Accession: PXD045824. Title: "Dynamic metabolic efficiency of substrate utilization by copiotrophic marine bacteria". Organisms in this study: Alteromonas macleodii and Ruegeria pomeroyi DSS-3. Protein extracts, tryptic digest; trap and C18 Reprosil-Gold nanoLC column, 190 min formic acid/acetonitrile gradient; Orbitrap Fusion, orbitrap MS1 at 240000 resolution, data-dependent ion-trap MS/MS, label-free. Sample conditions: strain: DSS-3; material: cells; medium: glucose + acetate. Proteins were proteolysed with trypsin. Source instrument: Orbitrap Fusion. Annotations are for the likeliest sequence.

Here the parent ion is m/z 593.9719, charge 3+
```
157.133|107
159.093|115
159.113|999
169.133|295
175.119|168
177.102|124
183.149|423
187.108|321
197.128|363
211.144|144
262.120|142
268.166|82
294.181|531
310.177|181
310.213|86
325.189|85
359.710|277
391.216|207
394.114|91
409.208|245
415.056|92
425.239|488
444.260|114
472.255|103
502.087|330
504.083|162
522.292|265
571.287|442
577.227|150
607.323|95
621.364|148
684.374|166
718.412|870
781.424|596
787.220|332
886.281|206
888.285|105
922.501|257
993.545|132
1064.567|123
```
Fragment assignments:
- 294.18: y2 +FK
- 409.21: y3 +D
- 522.29: y4 +I
- 621.36: y5 +V
- 718.41: y6 +P
- 359.71: y6++
- 922.50: y8 +GF
- 993.55: y9 +A
- 187.11: b2 +SV
- 577.23: b6
- 159.11: a2
- 169.13: int. PV-CO
- 183.15: int. PL-CO
- 197.13: int. PV
- 211.14: int. PL
- 268.17: int. GPL
- 310.21: int. PVI
- 425.24: int. PVID
Best hit: SVMDSGPLAGFPVIDFK (prob. 99%)
Calculated mass: 1778.8913 Da
Precursor error: +1.4 ppm
Share of listed intensity explained: 60%
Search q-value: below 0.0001
Source protein: Elongation factor G (fusA, Q5LMR4)
Position in protein: 561-577
Organism: Ruegeria pomeroyi
Neutral mass: 1778.894 Da